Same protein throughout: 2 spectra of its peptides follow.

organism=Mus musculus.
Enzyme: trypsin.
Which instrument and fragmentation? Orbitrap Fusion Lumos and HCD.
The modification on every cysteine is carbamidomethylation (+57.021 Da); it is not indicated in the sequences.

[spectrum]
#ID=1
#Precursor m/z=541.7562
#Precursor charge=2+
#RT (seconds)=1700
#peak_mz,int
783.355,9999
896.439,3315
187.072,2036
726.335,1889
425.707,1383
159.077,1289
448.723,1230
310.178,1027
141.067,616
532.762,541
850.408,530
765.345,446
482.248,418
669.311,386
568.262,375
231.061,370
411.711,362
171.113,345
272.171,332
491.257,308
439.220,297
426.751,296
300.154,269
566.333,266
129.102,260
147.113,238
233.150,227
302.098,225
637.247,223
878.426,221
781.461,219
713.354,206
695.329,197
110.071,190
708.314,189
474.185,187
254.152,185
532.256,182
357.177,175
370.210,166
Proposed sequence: GEIGGTEEYK (0.99)
Peaks accounted for: 129.10 y1-H2O, 147.11 y1, 159.08 a2, 171.11 int. IG, 187.07 b2, 300.15 b3, 310.18 y2, 357.18 b4, 439.22 y3, 448.72 y8++, 568.26 y4, 669.31 y5, 726.34 y6, 765.35 y7-H2O, 783.36 y7, 878.43 y8-H2O, 896.44 y8

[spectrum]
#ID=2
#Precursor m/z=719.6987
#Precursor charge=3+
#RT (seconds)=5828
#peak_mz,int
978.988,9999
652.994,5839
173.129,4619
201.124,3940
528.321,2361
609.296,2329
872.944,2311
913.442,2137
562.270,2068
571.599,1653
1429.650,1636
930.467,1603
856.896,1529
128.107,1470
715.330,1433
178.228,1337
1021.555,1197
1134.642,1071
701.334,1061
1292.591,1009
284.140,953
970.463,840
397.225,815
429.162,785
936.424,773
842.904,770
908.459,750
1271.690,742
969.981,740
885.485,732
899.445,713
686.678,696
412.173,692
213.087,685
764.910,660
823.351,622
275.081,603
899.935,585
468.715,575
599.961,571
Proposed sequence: VTPDTDWAHLLQDHPWLL (0.99)
Peaks accounted for: 173.13 a2, 201.12 b2, 213.09 int. PD, 284.14 int. PW, 397.23 int. PWL, 429.16 int. PDTD, 528.32 y4, 652.99 y16+++, 686.68 y17+++, 764.91 y12++, 872.94 y14++, 908.46 y7, 930.47 y15++, 969.98 y16-H2O++, 970.46 y16-NH3++, 978.99 y16++, 1021.56 y8, 1134.64 y9, 1271.69 y10

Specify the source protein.
ATP-citrate synthase (Acly, Q91V92).

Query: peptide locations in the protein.
VTPDTDWAHLLQDHPWLL (34-51), GEIGGTEEYK (707-716).

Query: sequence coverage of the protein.
Covered residues: 28/1091 (3%).